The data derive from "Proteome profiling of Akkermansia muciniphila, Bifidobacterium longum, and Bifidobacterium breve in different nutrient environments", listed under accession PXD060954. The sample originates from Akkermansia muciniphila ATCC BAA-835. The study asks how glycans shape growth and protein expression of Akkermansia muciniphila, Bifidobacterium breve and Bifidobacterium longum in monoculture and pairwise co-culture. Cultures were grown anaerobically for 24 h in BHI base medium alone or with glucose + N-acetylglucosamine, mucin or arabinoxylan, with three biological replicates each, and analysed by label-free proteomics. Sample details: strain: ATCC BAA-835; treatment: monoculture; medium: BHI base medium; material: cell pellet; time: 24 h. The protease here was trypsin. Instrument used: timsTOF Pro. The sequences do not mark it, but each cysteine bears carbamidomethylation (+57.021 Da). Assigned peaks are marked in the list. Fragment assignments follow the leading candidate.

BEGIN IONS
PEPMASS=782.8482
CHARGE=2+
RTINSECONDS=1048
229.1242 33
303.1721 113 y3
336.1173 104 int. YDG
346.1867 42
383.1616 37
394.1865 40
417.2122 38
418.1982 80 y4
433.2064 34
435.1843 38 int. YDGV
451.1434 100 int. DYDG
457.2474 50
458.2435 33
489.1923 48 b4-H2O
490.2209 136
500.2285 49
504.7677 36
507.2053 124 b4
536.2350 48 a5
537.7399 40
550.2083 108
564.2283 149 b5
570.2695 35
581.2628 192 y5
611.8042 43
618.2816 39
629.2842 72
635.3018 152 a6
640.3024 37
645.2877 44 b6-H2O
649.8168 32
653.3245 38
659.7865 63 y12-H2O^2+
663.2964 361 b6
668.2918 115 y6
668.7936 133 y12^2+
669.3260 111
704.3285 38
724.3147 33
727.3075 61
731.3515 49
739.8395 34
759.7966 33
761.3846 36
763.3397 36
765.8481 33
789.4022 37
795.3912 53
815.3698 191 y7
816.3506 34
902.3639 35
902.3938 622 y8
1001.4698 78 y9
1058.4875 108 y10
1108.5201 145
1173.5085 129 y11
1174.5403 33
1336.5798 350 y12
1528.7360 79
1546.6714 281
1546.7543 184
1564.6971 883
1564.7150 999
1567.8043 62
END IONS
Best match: LDYDGVSFSYDGAR
Certainty: almost certain
Alternatives: none in contention
PTMs: none; Monoisotopic mass: 1563.6842 Da; Mass error: -1.5 ppm; Explained intensity: 44%; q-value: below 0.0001; Taxon: Akkermansia muciniphila; Observed mass: 1563.682 Da; Order not shown by the fragments: L1-D2, G12-R14